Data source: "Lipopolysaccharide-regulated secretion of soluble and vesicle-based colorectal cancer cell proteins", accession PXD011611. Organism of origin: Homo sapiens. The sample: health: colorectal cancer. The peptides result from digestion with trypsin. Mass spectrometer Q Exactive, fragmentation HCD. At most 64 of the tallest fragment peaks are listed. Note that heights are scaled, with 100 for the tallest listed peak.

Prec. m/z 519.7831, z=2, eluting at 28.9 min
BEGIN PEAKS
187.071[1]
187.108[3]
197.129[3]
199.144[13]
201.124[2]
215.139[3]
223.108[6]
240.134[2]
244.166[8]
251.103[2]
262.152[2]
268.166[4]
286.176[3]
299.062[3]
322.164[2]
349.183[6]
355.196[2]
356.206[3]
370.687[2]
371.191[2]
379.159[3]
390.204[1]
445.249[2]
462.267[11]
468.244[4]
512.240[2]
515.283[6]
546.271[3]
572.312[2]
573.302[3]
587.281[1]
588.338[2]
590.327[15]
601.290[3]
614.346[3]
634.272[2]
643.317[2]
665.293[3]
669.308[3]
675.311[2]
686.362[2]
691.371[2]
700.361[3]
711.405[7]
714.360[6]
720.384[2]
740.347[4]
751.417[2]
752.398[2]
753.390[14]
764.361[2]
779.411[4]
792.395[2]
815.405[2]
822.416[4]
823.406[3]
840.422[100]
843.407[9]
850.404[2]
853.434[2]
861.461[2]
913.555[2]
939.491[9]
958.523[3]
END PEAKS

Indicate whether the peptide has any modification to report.
No, there is none to report.

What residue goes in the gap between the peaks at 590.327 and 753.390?
The interval measures 163.063 and matches tyrosine (Y), residue mass 163.063.

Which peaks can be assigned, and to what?
ion	m/z
y(2) +SR	262.152
y(3) +S	349.183
y(4) +L	462.267
y(5) +Q	590.327
y(6) +Y	753.390
y(7) +S	840.422
y(8) +V	939.491
b(2) +VV	199.144
b(3) +S	286.176
y(5)-H2O	572.312
y(5)-NH3	573.302
y(7)-H2O	822.416
b(3)-H2O	268.166
internal VS	187.108
internal LS	201.124
internal SY-CO	223.108
internal SY	251.103
internal SYQ	379.159

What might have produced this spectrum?
VVSYQLSSR
Certainty: confident, 99%
Probable second peptide in the scan: M[+15.9949]LREPAEPVAAEPK, charge 3, m/z 518.60; its peaks: y(2) 244.166, y(5) 515.283, b(4) 546.271, y(7) 711.405, b(6) 714.360, b(7) 843.407